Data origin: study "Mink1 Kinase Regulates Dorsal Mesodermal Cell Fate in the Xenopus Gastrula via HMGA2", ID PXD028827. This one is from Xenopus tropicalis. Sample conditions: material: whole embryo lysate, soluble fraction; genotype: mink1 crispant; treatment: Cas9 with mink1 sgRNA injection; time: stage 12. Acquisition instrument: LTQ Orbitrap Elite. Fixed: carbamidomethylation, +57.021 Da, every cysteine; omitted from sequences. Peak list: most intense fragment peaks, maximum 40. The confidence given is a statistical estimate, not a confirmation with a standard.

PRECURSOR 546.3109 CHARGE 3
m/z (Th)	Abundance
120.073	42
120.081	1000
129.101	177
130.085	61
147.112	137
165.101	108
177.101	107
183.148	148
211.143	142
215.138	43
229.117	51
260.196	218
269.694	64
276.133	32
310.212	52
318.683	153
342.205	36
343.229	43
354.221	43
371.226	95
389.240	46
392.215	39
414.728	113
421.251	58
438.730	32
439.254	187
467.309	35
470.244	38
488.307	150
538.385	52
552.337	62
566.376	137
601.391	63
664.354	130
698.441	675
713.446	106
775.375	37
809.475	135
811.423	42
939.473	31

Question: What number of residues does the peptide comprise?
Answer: The peptide has 13 residues.

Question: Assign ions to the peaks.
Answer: y1 = 147.112, y2 = 260.196, y3 = 389.240, y4 = 488.307, y5 = 601.391, y6 = 698.441, b5 = 664.354, b6 = 811.423, b7 = 939.473, b7++ = 470.244, y1-H2O = 129.101, y1-NH3 = 130.085, y3-H2O = 371.226, y7-NH3 = 809.475, b3-H3PO4 = 354.221, b4-H3PO4 = 467.309, b5-H3PO4 = 566.376, b6-H3PO4 = 713.446, b7-H3PO4++ = 421.251, internal PL-CO = 183.148, internal PL = 211.143, internal VE = 229.117, internal FQ = 276.133, internal PLV = 310.212, internal LVE = 342.205, internal PLVE = 439.254, internal PLVEL = 552.337, imm F = 120.081

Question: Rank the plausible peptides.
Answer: KRS(+79.97)LVFQPLVELK
P(correct): 99%

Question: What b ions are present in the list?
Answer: b5, b6 and b7.

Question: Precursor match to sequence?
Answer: Theoretical m/z = 546.3111, thus error = -0.3 ppm.

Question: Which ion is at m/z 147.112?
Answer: The signal at m/z 147.112 corresponds to y1, namely the last residue (K), charge 1+.

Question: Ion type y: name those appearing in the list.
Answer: y1, y2, y3, y4, y5 and y6.